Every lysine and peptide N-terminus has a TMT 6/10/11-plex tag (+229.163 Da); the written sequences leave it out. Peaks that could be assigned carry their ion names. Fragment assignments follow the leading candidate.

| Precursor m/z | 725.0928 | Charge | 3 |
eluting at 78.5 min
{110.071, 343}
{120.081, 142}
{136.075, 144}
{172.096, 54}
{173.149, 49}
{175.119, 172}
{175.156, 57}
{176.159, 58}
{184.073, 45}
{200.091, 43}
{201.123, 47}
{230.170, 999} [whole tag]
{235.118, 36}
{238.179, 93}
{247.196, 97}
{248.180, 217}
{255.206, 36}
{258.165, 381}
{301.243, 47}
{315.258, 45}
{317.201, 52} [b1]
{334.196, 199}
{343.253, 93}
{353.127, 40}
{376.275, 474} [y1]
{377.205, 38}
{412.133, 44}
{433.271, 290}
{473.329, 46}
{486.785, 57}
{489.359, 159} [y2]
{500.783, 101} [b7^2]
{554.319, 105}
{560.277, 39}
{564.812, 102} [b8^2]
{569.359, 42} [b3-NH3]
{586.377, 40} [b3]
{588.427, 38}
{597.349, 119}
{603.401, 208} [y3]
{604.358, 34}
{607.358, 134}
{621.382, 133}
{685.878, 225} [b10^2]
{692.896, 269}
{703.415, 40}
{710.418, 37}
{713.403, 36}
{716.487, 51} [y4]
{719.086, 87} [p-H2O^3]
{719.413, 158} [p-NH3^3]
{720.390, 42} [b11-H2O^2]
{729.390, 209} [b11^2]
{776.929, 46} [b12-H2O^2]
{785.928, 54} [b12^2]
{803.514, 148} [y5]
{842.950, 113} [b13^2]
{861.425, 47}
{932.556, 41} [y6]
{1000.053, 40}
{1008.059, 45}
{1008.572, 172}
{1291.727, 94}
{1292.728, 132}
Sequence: SLRPTSEQLQ(deam)SLNLK
How sure: high
Other contenders: -
Calculated monoisotopic mass: 2172.2520 Da | Intensity explained: 43% | Cleavages seen: 10 of 14 | Protein match: phosphatidate phosphatase (PF3D7_0303200, O77317) | Species: Plasmodium falciparum

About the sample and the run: Biological source: Plasmodium falciparum. The study characterises the rhoptry protein ARO and its interacting protein AIP in Plasmodium falciparum and their role in red blood cell invasion. Proximity biotinylation (DiQ-BioID) was used: parasites expressing PfAIP-2xFKBP-GFP and a mCherry-FRB-BirA* ligase were split into rapalog-treated and untreated cultures, biotinylated proteins were enriched and compared by TMT labelling. Sample conditions: material: schizont-infected erythrocytes; genotype: PfAIP-2xFKBP-GFP with mCherry-FRB-BirA* ligase; extract: streptavidin enrichment of biotinylated proteins; method: TMT labelling, nanoLC-MS/MS Q Exactive Plus, positive DDA; mixed samples: rapalog-treated and untreated. Peptides were generated by digestion with trypsin.